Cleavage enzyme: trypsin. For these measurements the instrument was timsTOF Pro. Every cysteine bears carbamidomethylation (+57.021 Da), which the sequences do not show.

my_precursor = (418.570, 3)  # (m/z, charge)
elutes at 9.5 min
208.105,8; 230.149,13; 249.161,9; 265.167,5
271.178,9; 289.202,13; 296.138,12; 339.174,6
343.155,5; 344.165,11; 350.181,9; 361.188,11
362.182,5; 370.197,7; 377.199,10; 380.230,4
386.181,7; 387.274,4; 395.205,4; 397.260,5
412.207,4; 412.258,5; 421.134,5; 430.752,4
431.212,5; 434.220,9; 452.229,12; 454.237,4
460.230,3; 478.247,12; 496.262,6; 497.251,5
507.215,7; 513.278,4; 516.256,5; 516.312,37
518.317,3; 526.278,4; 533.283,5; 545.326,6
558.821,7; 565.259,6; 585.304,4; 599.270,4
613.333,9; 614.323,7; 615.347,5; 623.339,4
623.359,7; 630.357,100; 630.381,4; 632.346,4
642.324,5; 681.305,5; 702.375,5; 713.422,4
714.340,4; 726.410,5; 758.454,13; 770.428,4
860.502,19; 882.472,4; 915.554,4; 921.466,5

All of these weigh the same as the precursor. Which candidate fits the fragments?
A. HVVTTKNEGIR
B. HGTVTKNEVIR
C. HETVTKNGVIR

HGTVTKNEVIR, choice B. Matches among the b and y ions: 1 for A, 8 for B and 3 for C.

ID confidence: high, 99%
Peak annotations:
230.149 → internal-TK
271.178 → y2-NH3
296.138 → b3
361.188 → b7-NH3++
377.199 → b4-H2O
387.274 → y3
395.205 → b4
434.220 → b8++
478.247 → b5-H2O
516.312 → y4
558.821 → y10++
613.333 → y5-NH3
630.357 → y5
758.454 → y6